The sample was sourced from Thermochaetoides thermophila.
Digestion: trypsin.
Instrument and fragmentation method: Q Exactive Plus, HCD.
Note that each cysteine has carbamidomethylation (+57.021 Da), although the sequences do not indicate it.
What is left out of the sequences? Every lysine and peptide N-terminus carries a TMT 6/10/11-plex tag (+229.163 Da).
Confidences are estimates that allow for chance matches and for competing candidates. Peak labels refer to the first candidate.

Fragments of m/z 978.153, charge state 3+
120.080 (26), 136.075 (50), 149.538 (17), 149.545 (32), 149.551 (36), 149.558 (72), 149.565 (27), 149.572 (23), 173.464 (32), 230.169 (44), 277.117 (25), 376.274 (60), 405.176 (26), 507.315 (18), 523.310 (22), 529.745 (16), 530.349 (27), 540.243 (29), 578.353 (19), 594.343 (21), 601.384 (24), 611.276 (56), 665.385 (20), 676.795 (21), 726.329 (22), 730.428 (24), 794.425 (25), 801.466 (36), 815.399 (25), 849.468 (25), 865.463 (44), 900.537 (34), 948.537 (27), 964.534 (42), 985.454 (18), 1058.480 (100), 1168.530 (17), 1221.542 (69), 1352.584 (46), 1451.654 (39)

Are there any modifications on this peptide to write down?
Yes (oxidation on M21).

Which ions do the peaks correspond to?
376.274 -> y1 +K, 523.310 -> y2 +M[+15.9949], 594.343 -> y3 +A, 665.385 -> y4 +A, 794.425 -> y5 +E, 865.463 -> y6 +A, 964.534 -> y7 +V, 815.399 -> b5, 1058.480 -> b8 +GGE, 1221.542 -> b9 +Y, 1352.584 -> b10 +M, 1451.654 -> b11 +V, 530.349 -> y3-64, 601.384 -> y4-64, 730.428 -> y5-64, 801.466 -> y6-64, 900.537 -> y7-64, 277.117 -> int FE, 405.176 -> int FEQ, 120.080 -> imm(F), 136.075 -> imm(Y), 230.169 -> tag ion

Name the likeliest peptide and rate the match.
TPEEEGGEYMVFEQLVAEAAM[+15.9949]K - confident

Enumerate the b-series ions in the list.
b5, b8, b9, b10 and b11.

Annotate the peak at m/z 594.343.
The signal at m/z 594.343 corresponds to y3, namely the last 3 residues (AMK), charge 1+.

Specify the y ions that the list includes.
y1, y2, y3, y4, y5, y6 and y7.